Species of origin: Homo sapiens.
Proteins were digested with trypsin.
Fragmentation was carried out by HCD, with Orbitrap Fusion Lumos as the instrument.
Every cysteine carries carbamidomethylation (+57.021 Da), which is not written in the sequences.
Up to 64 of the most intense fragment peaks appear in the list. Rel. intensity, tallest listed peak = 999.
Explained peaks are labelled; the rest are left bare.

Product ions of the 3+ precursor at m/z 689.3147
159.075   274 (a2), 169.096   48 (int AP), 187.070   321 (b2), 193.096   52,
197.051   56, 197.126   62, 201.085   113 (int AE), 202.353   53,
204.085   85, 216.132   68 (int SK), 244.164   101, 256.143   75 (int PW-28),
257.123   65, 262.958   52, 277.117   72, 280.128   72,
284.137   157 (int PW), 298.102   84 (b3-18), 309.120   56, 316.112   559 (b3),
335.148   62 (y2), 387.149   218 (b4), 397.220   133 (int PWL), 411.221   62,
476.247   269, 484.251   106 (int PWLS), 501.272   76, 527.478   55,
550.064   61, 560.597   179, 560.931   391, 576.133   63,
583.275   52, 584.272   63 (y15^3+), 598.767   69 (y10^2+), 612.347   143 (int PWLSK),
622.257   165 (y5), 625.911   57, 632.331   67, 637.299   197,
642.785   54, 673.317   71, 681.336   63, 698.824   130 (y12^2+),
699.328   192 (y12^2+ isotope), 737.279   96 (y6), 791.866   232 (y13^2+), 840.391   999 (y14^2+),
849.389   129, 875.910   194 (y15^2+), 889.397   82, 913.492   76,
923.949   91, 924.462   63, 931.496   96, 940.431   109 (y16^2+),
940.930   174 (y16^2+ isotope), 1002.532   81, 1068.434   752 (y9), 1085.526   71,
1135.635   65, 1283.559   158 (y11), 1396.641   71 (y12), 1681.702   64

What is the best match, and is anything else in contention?
* DAEAPWLSKPAYDSAECR - 99%